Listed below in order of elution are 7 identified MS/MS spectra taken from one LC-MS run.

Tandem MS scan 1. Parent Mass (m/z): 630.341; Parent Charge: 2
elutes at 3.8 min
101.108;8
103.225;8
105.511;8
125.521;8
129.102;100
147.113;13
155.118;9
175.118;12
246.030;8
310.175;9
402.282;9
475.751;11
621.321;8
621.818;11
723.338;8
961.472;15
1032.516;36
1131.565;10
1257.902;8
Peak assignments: 147.113 -> y1; 310.175 -> y2; 961.472 -> y9; 1032.516 -> y10; 1131.565 -> y11; 475.751 -> b10 2+; 129.102 -> y1-H2O; 101.108 -> a1; 621.818 -> precursor-NH3 2+
Match: KVAATAAHEAYK
How sure: 90%
Molecular formula: C56H90N16O17

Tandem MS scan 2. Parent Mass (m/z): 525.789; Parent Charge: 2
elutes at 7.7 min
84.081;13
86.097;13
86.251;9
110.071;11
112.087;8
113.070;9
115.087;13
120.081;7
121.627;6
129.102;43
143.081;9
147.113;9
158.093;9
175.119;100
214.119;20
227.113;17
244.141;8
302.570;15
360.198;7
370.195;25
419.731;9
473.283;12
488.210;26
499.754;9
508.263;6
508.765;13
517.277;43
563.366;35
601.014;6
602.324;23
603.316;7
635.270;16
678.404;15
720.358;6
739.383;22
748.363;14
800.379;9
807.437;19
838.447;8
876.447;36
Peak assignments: 175.119 -> y1; 563.366 -> y4; 807.437 -> y6; 244.141 -> b2; 488.210 -> b4; 635.270 -> b5; 748.363 -> b6; 876.447 -> b7; 158.093 -> y1-NH3; 227.113 -> b2-NH3; 517.277 -> precursor-NH3 2+; 84.081 -> imm K-NH3; 86.097 -> imm L/I; 112.087 -> imm R-NH3; 120.081 -> imm F
Match: SREDFIKR
How sure: 99%
Molecular formula: C45H75N15O14
Likely also present: AAAVHENALR (2+), giving 143.081 -> b2; 214.119 -> b3; 473.283 -> y4; 602.324 -> y5; 739.383 -> y6; 838.447 -> y7

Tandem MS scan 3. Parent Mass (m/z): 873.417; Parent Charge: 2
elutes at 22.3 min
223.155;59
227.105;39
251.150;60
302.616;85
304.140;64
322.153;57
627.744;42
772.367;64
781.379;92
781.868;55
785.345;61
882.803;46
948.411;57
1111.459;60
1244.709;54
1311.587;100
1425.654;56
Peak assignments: 785.345 -> y7; 948.411 -> y8; 1111.459 -> y9; 1311.587 -> y11; 781.379 -> y13 2+; 322.153 -> b3; 772.367 -> y13-H2O 2+; 304.140 -> b3-H2O; 223.155 -> int HL-CO; 251.150 -> int HL
Match: SPHLSLYYHDNSNAK
How sure: 90%
Molecular formula: C77H112N22O25

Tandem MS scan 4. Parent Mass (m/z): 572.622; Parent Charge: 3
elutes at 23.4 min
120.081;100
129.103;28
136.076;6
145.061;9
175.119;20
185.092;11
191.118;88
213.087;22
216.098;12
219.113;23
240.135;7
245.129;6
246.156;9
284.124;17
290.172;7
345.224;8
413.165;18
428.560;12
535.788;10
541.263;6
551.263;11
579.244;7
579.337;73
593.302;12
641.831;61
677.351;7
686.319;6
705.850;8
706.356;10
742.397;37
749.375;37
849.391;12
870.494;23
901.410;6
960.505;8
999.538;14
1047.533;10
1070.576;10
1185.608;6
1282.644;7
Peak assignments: 175.119 -> y1; 246.156 -> y2; 345.224 -> y3; 579.337 -> y5; 290.172 -> y5 2+; 742.397 -> y6; 870.494 -> y7; 999.538 -> y8; 1070.576 -> y9; 535.788 -> y9 2+; 1185.608 -> y10; 593.302 -> y10 2+; 1282.644 -> y11; 641.831 -> y11 2+; 677.351 -> y12 2+; 749.375 -> y14 2+; 219.113 -> b2; 686.319 -> b13 2+; 191.118 -> a2; 145.061 -> int SG; 185.092 -> int PD-CO; 213.087 -> int PD; 216.098 -> int SGA; 284.124 -> int APD; 413.165 -> int PDAE; 541.263 -> int PDAEK; 120.081 -> imm F; 136.076 -> imm Y
Match: AFSGAPDAEKYPHVAR
How sure: 99%
Molecular formula: C77H114N22O23

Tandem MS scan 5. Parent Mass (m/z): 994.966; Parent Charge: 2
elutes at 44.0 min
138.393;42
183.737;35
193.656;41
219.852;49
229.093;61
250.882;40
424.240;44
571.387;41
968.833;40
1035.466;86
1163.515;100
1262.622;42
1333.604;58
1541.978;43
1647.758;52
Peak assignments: 1035.466 -> y10; 1163.515 -> y11; 1262.622 -> y12; 1647.758 -> y16; 229.093 -> b2
Match: NNLGQEAVQSVTDDNAGTR
How sure: 90%
Molecular formula: C78H129N27O34

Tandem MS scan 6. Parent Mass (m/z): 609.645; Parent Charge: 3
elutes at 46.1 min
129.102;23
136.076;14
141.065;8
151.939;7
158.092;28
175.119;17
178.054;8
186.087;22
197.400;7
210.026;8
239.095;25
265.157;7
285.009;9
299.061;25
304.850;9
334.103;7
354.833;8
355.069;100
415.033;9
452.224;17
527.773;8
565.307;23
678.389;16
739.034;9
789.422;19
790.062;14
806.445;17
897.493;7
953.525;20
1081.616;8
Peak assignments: 175.119 -> y1; 452.224 -> y3; 565.307 -> y4; 678.389 -> y5; 806.445 -> y6; 953.525 -> y7; 1081.616 -> y8; 186.087 -> b2; 789.422 -> y6-NH3; 158.092 -> a2; 334.103 -> int GEM[+15.9949]; 136.076 -> imm Y
Match: NAGEM[+15.9949]INKFQILYNR
How sure: 99%
Molecular formula: C80H127N23O24S

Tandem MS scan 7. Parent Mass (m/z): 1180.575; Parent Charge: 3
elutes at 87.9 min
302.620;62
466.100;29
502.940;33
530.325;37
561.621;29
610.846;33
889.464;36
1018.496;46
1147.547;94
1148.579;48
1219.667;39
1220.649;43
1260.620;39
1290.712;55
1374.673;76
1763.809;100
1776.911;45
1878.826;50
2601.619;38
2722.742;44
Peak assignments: 530.325 -> y4; 889.464 -> y7; 1018.496 -> y8; 1147.547 -> y9; 1260.620 -> y10; 1374.673 -> y11; 1763.809 -> y14; 1878.826 -> y15; 1219.667 -> b11; 1290.712 -> b12; 1776.911 -> b16
Match: KPYLLDASFLAAIEEDPYENLEETEELLER
How sure: 90%
Molecular formula: C159H243N35O56

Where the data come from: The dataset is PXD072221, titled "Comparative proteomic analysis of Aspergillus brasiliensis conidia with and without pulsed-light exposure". Sample organism: Aspergillus brasiliensis CBS 101740. Sample details: strain: CBS 101740; material: conidia; treatment: pulsed light; dose: 1.24 J/cm2. The digest was prepared with trypsin. MS instrument: Q Exactive HF.